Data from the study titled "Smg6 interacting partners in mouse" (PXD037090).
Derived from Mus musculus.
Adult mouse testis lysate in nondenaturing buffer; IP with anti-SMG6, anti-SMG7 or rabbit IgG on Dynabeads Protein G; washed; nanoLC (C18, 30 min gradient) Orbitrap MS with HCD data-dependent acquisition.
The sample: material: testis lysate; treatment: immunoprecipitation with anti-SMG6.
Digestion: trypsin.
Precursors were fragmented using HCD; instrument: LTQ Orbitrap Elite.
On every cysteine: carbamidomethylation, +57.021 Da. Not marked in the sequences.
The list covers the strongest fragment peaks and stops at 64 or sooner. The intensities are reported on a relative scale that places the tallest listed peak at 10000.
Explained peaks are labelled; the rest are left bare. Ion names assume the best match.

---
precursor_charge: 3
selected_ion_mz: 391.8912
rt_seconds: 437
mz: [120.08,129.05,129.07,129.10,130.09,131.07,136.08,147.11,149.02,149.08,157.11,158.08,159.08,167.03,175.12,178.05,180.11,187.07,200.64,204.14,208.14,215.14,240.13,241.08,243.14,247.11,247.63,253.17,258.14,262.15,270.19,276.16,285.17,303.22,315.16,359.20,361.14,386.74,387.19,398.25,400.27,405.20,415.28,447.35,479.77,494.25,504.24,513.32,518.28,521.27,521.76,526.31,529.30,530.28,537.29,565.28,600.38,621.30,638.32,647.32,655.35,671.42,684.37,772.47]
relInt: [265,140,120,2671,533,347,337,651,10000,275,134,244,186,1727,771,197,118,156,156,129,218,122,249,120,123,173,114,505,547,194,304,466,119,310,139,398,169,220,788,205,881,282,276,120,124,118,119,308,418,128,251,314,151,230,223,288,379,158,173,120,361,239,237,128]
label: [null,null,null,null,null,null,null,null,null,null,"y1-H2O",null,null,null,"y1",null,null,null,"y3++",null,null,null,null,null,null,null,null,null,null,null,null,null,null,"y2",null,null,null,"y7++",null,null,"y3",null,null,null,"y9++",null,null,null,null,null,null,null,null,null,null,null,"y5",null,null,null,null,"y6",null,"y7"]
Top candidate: SKDATASLPKR (prob. 90%)
Modifications: none
Molecular formula: C49H88N16O17
Theoretical neutral mass: 1172.6513 Da
Error: +0.4 ppm
Share of listed intensity explained: 11%
Bond coverage: 7 of 10
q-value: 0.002
From protein: Pericentriolar material 1 protein (Pcm1, Q9R0L6)
Position in protein: 153-163
Order taken from the database: S1-K2, D3-A4, S7-L8